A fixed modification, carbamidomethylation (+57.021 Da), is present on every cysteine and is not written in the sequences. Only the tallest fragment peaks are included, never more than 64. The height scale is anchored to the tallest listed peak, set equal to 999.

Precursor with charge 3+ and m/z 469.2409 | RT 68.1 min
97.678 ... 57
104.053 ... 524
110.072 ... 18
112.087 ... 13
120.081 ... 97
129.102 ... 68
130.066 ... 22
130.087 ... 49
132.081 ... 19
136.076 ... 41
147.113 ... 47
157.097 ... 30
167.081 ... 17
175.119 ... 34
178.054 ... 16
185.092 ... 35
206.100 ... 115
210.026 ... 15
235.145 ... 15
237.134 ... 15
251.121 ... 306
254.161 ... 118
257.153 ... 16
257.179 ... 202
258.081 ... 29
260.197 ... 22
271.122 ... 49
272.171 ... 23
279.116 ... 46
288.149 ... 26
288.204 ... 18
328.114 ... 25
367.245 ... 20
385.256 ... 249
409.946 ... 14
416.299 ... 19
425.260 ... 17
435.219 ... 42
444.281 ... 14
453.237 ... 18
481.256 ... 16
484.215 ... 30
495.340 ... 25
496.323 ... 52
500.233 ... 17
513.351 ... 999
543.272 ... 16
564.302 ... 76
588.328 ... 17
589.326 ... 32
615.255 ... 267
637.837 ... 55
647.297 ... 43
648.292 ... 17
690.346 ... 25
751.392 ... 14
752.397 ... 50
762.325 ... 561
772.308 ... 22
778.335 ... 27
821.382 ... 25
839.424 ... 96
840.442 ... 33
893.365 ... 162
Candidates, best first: {"MFMRPDDPRLK": "very strong"}
Modified residues: none
Elemental formula: C61H100N18O16S2
Intensity explained: 59%
Source protein: Kinteoplast poly(A) polymerase complex 1 subunit (LtaPh_3228700, A0A640KPE5)
Organism: Leishmania tarentolae
Order taken from the database: M3-D6
What each peak is: 104.053 [Imm-M] | 112.087 [Imm-R-17] | 120.081 [Imm-F] | 129.102 [y1-18] | 130.087 [y1-17] | 147.113 [y1] | 251.121 [a2] | 254.161 [internal RP] | 257.179 [y4(2+)] | 260.197 [y2] | 279.116 [b2] | 288.149 [internal MR] | 328.114 [internal PDD] | 367.245 [internal PRL] | 416.299 [y3] | 435.219 [internal FMR] | 484.215 [internal RPDD] | 495.340 [y4-18] | 496.323 [y4-17] | 513.351 [y4] | 564.302 [y9(2+)] | 637.837 [y10(2+)] | 778.335 [b6] | 893.365 [b7]

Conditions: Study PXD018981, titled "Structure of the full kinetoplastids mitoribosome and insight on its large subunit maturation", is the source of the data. Species in the dataset: Leishmania tarentolae and Trypanosoma cruzi cruzi. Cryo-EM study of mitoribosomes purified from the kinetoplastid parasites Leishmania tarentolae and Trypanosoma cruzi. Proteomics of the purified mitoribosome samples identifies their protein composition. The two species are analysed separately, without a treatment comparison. Digestion: trypsin. These are HCD spectra acquired on Q Exactive.